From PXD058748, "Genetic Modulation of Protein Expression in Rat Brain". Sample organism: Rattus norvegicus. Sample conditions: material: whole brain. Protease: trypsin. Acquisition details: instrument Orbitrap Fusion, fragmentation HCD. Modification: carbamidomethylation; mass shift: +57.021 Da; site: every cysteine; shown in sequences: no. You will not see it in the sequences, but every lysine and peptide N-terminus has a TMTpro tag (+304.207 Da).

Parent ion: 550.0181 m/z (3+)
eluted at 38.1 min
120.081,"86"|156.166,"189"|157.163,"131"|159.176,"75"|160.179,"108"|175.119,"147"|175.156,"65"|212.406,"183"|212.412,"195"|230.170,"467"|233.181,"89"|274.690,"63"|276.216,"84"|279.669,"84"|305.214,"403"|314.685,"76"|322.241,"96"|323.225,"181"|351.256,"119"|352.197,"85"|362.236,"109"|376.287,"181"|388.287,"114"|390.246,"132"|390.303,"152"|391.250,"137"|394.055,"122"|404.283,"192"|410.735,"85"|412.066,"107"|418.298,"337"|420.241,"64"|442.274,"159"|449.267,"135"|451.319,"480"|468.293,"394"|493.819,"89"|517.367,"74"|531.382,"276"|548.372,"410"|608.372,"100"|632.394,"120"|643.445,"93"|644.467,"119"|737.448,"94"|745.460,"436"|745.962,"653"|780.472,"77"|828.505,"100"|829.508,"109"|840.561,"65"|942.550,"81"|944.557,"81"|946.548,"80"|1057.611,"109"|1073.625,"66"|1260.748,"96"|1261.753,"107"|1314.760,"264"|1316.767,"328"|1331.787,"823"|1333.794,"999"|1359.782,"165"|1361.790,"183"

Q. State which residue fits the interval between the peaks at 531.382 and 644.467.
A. Between the peaks lies a gap of 113.085, matching leucine or isoleucine (L/I), for which the residue mass is 113.084.

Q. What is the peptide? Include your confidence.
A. ILLRGENPK
Assignment confidence: 99%

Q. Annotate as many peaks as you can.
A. y1 = 451.319, y2 = 548.372, y2++ = 274.690, b1 = 418.298, b2 = 531.382, b3 = 644.467, b6++ = 493.819, b5-NH3 = 840.561, a1 = 390.303, whole tag = 305.214

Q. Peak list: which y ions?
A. y1 and y2.